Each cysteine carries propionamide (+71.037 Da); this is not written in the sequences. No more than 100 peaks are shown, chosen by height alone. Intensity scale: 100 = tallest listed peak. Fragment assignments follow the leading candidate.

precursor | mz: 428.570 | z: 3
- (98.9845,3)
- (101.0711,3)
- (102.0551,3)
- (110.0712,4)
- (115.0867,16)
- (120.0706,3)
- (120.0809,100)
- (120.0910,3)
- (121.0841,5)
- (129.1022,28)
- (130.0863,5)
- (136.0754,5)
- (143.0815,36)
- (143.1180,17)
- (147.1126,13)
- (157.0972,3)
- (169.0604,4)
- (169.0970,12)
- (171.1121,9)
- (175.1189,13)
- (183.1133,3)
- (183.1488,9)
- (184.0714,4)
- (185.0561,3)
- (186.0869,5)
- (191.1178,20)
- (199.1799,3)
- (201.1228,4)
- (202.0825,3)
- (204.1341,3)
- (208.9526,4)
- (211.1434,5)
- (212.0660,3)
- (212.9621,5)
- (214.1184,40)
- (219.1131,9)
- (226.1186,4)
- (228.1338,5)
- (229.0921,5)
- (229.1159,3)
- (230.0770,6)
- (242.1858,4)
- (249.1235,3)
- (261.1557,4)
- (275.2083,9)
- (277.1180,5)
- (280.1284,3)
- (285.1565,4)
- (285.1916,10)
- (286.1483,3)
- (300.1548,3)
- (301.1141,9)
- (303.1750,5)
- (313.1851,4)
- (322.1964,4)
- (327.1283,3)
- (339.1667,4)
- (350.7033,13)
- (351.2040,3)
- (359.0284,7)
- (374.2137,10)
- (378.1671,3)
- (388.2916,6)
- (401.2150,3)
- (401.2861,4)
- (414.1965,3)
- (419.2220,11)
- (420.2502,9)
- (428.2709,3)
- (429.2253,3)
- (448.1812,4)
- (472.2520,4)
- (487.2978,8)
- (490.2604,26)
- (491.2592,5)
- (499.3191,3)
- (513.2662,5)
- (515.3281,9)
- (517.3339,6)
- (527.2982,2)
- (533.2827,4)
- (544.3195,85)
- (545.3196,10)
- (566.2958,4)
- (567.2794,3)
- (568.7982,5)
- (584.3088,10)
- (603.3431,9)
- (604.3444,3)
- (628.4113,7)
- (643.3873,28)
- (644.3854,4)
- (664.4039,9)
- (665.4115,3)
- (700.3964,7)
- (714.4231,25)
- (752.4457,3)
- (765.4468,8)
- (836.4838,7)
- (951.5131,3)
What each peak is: 147.1126 y1 +K, 261.1557 y2 +N, 419.2220 y4 +GT, 490.2604 y5 +A, 603.3431 y6 +L, 700.3964 y7 +P, 350.7033 y7 2+, 229.1159 b2 +LD, 414.1965 b4 +QG, 513.2662 b5 +V, 584.3088 b6 +A, 129.1022 y1-H2O, 130.0863 y1-NH3, 401.2150 y4-H2O, 472.2520 y5-H2O, 339.1667 b3-H2O, 566.2958 b6-H2O, 567.2794 b6-NH3, 201.1228 a2, 101.0711 immonium Q, 351.2040 y7 2+ isotope, 491.2592 y5 isotope, 604.3444 y6 isotope
Top candidate: LDQGVAPLAGTNK
Est. probability: 99%
Mods: none
Formula: C55H94N16O19
Share of listed intensity explained: 19%
Cleavages seen: 9 of 12
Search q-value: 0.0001
Measured neutral mass: 1282.688 Da

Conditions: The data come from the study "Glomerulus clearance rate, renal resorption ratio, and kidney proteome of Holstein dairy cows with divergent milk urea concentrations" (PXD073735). Sample species: Bos taurus. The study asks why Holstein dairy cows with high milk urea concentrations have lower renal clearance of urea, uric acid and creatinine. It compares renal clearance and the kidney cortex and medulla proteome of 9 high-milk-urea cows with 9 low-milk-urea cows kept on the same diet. Experimental condition: strain: German Holstein; material: kidney cortex and medulla; medium: total mixed ration, 15% crude protein. The sample was digested using trypsin. Data acquired on Q Exactive HF.